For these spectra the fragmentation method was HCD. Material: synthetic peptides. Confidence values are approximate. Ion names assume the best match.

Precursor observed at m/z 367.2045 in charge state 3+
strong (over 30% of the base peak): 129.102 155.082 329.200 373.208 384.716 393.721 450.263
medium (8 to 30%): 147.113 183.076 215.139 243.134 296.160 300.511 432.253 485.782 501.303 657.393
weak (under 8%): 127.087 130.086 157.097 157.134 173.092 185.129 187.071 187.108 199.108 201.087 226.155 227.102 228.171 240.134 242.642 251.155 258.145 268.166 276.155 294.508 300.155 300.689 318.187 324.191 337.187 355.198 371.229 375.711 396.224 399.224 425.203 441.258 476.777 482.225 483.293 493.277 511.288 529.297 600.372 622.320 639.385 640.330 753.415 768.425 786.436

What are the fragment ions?
129.102 y1-H2O, 130.086 y1-NH3, 147.113 y1, 157.097 int. GV, 157.134 int. AL-CO, 173.092 a2, 183.076 b2-H2O, 185.129 int. AL, 187.071 int. EG, 187.108 y3++, 199.108 int. PE-CO, 201.087 b2, 215.139 int. LE-CO, 226.155 int. KP, 227.102 int. PE, 228.171 int. VK, 242.642 y4-NH3++, 243.134 int. LE, 251.155 y4++, 258.145 y2-H2O, 276.155 y2, 296.160 b3-H2O, 300.155 int. LEG, 300.511 y8+++, 300.689 y5++, 324.191 y9+++, 329.200 y6++, 355.198 y3-H2O, 373.208 y3, 384.716 y7-H2O++, 393.721 y7++, 399.224 int. LEGV, 425.203 b4-H2O, 441.258 y8-H2O++, 450.263 y8++, 476.777 y9-H2O++, 482.225 b5-H2O, 483.293 y4-H2O, 485.782 y9++, 501.303 y4, 600.372 y5, 639.385 y6-H2O, 657.393 y6, 768.425 y7-H2O, 786.436 y7

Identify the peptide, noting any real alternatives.
EALEGVKPEK
Match confidence: secure, 99%
Other candidates: nothing close